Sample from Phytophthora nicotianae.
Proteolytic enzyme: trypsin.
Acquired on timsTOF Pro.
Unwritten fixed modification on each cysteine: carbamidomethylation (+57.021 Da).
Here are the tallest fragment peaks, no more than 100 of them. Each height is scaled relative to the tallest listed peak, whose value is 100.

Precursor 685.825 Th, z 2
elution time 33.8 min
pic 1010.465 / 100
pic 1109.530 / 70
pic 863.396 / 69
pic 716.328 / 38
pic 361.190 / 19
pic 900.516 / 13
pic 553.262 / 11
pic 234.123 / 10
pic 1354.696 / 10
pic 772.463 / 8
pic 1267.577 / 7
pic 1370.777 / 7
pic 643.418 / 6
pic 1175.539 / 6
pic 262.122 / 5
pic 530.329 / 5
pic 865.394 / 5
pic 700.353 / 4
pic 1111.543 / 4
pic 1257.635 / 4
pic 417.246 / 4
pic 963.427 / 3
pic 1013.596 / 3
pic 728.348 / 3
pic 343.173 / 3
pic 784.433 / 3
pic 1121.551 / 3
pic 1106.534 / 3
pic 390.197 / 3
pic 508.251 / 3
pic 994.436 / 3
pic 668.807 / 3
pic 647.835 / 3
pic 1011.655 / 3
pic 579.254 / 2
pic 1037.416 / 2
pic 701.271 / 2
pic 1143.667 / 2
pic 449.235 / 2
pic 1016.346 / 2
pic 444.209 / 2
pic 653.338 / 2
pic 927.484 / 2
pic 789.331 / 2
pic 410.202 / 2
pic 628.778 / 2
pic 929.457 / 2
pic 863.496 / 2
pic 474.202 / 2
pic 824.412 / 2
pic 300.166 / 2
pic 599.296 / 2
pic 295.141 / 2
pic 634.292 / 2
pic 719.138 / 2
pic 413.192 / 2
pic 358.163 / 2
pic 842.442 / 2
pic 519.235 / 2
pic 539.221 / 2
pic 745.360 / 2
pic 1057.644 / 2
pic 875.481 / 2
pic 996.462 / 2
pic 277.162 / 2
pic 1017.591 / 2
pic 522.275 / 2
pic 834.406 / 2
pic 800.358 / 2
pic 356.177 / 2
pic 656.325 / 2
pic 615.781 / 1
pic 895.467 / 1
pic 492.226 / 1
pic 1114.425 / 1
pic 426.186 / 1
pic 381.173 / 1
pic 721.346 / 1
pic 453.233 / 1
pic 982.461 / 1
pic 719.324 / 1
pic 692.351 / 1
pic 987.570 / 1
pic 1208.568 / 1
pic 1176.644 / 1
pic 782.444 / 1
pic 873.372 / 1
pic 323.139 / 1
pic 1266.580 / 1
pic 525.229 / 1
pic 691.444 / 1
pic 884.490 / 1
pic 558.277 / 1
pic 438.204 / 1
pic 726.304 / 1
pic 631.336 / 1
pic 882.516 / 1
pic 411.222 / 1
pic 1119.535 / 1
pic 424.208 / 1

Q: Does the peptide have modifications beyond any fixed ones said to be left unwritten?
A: No, none to report.

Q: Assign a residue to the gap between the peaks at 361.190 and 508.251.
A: They sit 147.061 apart, and that matches phenylalanine (F) (residue mass 147.068).

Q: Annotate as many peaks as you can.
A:
a(2) 234.123
b(2) 262.122
b(3)-H2O 343.173
b(3) 361.190
y(3) 390.197
int FYY 474.202
b(4) 508.251
y(4) 553.262
y(5) 716.328
y(6) 863.396
b(7)-H2O 963.427
y(7) 1010.465
y(8) 1109.530

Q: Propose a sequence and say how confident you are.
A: NFVFFYYNEK
Confidence in the match: 0.99

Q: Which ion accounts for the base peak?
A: The m/z 1010.465 peak is y(7), meaning the last 7 residues (FFYYNEK), charge 1+.